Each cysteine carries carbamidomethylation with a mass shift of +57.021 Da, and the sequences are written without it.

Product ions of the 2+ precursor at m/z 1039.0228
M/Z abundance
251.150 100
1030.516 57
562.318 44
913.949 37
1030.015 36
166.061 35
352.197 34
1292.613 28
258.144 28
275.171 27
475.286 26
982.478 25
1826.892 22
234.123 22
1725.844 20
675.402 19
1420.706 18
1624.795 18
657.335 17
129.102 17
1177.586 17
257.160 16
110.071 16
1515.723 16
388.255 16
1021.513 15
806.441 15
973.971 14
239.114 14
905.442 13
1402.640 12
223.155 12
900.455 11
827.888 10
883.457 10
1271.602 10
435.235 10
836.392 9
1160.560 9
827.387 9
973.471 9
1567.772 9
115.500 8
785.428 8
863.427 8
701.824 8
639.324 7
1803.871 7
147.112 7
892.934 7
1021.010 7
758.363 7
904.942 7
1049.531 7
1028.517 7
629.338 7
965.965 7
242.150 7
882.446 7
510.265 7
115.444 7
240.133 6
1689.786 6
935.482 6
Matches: {"IHTTGFKDQNEMLSSLQK": "firm, 99%"}
Mass error: +0.0 ppm | Explained intensity: 87% | Cleavages seen: 17 of 17 | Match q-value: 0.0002 | Organism: Homo sapiens | Observed mass: 2076.031 Da
Peak labels:
immonium H 110.07
y1-H2O 129.10
y1 147.11
a2 223.16
int(HT) 239.11
int(LQ) 242.15
b2 251.15
y2-H2O 257.16
y2-NH3 258.14
y2 275.17
b3 352.20
y3 388.26
b4-H2O 435.24
y4 475.29
b5 510.27
y5 562.32
a6 629.34
b6-H2O 639.32
b6 657.34
y6 675.40
b12(2+) 701.82
b13(2+) 758.36
b7 785.43
y7 806.44
b15-H2O(2+) 836.39
y15(2+) 863.43
b8-H2O 882.45
b16-H2O(2+) 892.93
b8 900.46
y16-H2O(2+) 904.94
y16-NH3(2+) 905.44
y16(2+) 913.95
y8 935.48
b17(2+) 965.97
y17-H2O(2+) 973.47
y17-NH3(2+) 973.97
y17(2+) 982.48
b9 1028.52
precursor-H2O(2+) 1030.02
precursor-NH3(2+) 1030.52
y9 1049.53
y10-NH3 1160.56
y10 1177.59
b11 1271.60
y11 1292.61
b12 1402.64
y12 1420.71
b13 1515.72
y13 1567.77
y14 1624.80
b15 1689.79
y15 1725.84
y16 1826.89

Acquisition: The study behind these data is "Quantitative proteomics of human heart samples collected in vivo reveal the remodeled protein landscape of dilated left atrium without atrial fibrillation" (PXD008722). Material from Homo sapiens was analysed. Sample conditions: material: right atrium biopsy; clinical group: mitral valve regurgitation; fraction: 11. Proteolysis was carried out with trypsin. The instrument in this experiment was Q Exactive; ions were fragmented by HCD.